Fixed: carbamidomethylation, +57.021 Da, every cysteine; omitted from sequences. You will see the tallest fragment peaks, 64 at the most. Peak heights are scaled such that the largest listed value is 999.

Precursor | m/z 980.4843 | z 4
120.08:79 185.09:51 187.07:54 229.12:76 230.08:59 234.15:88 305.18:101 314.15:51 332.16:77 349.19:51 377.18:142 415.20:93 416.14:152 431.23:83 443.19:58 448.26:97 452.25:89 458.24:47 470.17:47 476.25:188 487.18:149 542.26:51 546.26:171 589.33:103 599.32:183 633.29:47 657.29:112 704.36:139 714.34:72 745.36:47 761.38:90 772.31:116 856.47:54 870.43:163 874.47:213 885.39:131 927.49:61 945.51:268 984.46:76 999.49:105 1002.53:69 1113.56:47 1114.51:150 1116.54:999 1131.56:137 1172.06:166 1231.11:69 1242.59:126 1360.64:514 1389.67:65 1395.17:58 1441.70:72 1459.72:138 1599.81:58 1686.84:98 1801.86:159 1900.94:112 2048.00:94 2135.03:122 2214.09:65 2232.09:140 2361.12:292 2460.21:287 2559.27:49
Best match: FTGAVLDGLAGENDVVEPSFVDSPLFKDEGVDFFASK
Match probability: 0.90
Calculated monoisotopic mass: 3917.8887 Da
Matched intensity: 87%
Backbone bonds with an ion: 29 of 36
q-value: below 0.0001
Identified fragments:
120.08	imm F
185.09	int. PS
187.07	int. GE
229.12	int. LD
230.08	int. ND
234.15	y2
305.18	y3
314.15	int. PSF-18
332.16	int. PSF
377.18	b4
416.14	int. GEND
431.23	int. PSFV
448.26	a5
452.25	y4
458.24	b5-18
476.25	b5
546.26	int. PSFVD
589.33	b6
599.32	y5
633.29	int. PSFVDS
704.36	b7
714.34	y6
761.38	b8
856.47	b9-18
870.43	y8
874.47	b9
927.49	b10-18
945.51	b10
999.49	y9
1002.53	b11
1113.56	b12-18
1114.51	y10
1116.54	y20^2+
1131.56	b12
1172.06	y21-18^2+
1242.59	y11
1360.64	b14
1389.67	y12
1441.70	b15-18
1459.72	b15
1599.81	y14
1686.84	y15
1801.86	y16
1900.94	y17
2048.00	y18
2135.03	y19
2214.09	y20-18
2232.09	y20
2361.12	y21
2460.21	y22
2559.27	y23

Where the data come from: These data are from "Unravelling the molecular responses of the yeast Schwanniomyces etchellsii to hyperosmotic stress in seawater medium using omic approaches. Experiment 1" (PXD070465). Sample details: organism: Schwanniomyces etchellsii; strain: CECT 11406; material: yeast cells. The protease used was trypsin. The data come from TripleTOF 6600+.